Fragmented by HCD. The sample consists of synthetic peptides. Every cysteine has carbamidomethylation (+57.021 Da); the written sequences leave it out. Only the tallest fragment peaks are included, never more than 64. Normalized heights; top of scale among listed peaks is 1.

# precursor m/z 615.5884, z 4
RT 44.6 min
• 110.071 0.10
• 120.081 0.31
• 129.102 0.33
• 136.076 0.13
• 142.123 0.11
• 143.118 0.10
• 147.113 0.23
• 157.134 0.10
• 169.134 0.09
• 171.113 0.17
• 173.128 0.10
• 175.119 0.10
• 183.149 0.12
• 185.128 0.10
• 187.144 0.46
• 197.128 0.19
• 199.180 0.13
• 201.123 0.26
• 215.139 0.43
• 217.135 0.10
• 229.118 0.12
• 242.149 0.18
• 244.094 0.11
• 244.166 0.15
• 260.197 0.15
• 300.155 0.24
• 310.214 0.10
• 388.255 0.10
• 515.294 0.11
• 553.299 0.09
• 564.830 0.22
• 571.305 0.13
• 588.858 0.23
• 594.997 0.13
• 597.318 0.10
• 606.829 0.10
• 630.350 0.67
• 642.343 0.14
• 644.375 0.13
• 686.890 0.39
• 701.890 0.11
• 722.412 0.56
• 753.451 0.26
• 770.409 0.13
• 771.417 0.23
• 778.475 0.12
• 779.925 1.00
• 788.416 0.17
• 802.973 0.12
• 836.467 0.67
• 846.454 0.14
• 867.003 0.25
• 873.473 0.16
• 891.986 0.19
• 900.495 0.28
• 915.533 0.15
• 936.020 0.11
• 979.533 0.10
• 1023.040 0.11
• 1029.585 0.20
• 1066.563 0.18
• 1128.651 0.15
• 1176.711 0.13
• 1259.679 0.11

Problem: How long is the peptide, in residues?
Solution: Length: 22 residues.

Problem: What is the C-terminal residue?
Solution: Lysine [K].

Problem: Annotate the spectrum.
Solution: 147.113 -> y1 | 260.197 -> y2 | 388.255 -> y3 | 244.166 -> y4^2 | 778.475 -> y6 | 915.533 -> y7 | 1029.585 -> y8 | 515.294 -> y8^2 | 1128.651 -> y9 | 564.830 -> y9^2 | 630.350 -> y10^2 | 686.890 -> y11^2 | 722.412 -> y12^2 | 779.925 -> y13^2 | 836.467 -> y14^2 | 900.495 -> y15^2 | 936.020 -> y16^2 | 979.533 -> y17^2 | 1023.040 -> y18^2 | 1066.563 -> y19^2 | 215.139 -> b2 | 788.416 -> b8 | 129.102 -> y1-H2O | 771.417 -> y13-NH3^2 | 891.986 -> y15-NH3^2 | 197.128 -> b2-H2O | 310.214 -> b3-H2O | 571.305 -> b6-H2O | 642.343 -> b7-H2O | 770.409 -> b8-H2O | 187.144 -> a2 | 157.134 -> int AL-CO | 173.128 -> int LS-CO | 185.128 -> int AL | 201.123 -> int LS | 229.118 -> int LD | 242.149 -> int QL | 300.155 -> int LDA | 110.071 -> immonium H | 136.076 -> immonium Y

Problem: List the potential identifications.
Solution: LTLSSSAQLDALMVNHYKVQLK, 99%

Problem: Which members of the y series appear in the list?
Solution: y1, y2, y3, y4, y6, y7, y8, y9, y10, y11, y12, y13, y14, y15, y16, y17, y18 and y19.

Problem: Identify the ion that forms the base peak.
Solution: The peak at m/z 779.925 is y13^2: the last 13 residues (DALMVNHYKVQLK), charge 2+.

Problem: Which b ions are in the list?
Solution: b2 and b8.

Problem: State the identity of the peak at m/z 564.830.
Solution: m/z 564.830 corresponds to y9^2, i.e. the last 9 residues (VNHYKVQLK), charge 2+.